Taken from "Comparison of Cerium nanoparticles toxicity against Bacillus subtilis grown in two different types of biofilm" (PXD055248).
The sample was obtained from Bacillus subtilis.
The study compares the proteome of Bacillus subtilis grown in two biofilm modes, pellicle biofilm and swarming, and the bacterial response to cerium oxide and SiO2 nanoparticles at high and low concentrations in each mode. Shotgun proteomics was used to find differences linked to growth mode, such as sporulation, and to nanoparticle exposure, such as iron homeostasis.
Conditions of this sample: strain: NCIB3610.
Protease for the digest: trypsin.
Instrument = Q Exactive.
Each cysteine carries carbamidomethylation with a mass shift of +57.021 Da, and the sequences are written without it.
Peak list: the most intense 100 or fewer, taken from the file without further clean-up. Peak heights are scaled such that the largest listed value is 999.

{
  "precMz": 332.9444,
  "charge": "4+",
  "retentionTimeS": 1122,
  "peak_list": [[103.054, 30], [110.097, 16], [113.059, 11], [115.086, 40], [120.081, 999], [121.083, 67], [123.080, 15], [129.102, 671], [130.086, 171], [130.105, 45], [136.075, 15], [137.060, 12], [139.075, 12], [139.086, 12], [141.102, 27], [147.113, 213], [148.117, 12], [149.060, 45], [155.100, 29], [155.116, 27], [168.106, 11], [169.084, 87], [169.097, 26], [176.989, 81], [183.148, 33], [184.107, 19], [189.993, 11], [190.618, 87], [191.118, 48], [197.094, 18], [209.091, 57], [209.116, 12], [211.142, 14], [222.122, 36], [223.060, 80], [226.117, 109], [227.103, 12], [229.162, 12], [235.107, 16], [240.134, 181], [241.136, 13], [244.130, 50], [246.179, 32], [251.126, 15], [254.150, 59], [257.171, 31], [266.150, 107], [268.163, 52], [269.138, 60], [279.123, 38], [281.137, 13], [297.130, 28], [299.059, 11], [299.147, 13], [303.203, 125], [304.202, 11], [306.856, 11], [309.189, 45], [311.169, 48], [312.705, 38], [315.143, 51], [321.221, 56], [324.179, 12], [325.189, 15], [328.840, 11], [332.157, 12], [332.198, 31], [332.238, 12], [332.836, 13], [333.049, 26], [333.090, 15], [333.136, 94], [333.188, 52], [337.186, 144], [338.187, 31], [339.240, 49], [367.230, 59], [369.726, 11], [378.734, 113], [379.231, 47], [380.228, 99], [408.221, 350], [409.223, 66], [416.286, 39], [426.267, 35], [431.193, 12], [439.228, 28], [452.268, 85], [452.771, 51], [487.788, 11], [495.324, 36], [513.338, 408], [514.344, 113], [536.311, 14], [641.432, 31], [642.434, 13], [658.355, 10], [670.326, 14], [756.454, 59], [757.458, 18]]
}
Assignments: 147.113 = y1; 246.179 = y2; 303.203 = y3; 416.286 = y4; 513.338 = y5; 257.171 = y5^2; 641.432 = y6; 321.221 = y6^2; 756.454 = y7; 378.734 = y7^2; 452.268 = y8^2; 487.788 = y9^2; 536.311 = y10^2; 129.102 = y1-18; 130.086 = y1-17; 312.705 = y6-17^2; 369.726 = y7-18^2; 240.134 = b2-18; 337.186 = b3-18; 169.097 = b3-18^2; 408.221 = b4-18; 670.326 = b6-18; 183.148 = internal PL-28; 211.142 = internal PL; 244.130 = internal DK; 268.163 = internal PLG; 339.240 = internal KPL; 367.230 = internal PLGV; 431.193 = internal PAFD; 120.081 = imm. F; 121.083 = imm. F isotope; 130.105 = y1-18 isotope; 148.117 = y1 isotope; 241.136 = b2-18 isotope; 338.187 = b3-18 isotope; 409.223 = b4-18 isotope; 452.771 = y8^2 isotope; 514.344 = y5 isotope; 642.434 = y6 isotope; 757.458 = y7 isotope
First choice: EKPAFDKPLGVK (very high)
Precursor error: -1.1 ppm
Matched intensity: 69%
Cleavages seen: 10 of 11
Measured neutral mass: 1327.748 Da
Order not fixed by the main ion series: E1-K2